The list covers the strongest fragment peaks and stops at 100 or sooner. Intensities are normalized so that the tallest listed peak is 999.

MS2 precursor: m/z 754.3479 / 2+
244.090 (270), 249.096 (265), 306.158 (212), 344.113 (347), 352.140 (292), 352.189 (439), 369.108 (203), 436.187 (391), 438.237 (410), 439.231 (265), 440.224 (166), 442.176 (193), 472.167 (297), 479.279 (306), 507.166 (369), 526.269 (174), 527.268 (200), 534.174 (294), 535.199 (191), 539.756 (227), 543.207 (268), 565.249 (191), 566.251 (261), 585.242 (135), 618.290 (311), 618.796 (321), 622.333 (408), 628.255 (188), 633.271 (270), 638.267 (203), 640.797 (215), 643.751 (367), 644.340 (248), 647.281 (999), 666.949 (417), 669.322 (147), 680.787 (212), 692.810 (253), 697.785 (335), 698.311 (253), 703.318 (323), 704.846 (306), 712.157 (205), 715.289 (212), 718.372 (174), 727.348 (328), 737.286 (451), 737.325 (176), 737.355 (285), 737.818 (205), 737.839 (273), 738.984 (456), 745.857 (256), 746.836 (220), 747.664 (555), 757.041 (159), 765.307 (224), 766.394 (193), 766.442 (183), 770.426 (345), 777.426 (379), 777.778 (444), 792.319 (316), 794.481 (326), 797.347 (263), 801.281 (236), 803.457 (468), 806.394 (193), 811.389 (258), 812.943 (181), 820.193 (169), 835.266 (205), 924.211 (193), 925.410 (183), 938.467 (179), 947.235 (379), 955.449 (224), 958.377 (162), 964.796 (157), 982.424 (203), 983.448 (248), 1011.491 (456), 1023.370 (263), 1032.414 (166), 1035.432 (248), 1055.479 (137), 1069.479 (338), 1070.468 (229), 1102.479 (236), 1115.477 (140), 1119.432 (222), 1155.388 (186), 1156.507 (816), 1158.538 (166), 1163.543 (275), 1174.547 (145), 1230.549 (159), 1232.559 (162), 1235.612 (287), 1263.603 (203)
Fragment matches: 306.158 -> y2, 352.189 -> b3, 439.231 -> b4, 526.269 -> b5, 638.267 -> y11-H2O++, 647.281 -> y11++, 797.347 -> y6, 925.410 -> y7, 982.424 -> y8, 1069.479 -> y9, 1156.507 -> y10
Ranked matches:
  ITHSSGQSFEQMR, probability 0.90
Calculated mass: 1506.6885 Da | Mass error: -4.8 ppm | Matched intensity: 15% | Bonds covered: 7 of 12 | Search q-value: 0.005 | Observed mass: 1506.681 Da

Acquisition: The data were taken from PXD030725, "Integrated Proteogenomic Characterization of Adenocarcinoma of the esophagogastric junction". Sample from Homo sapiens. Proteins were digested with trypsin. Source instrument: autoflex.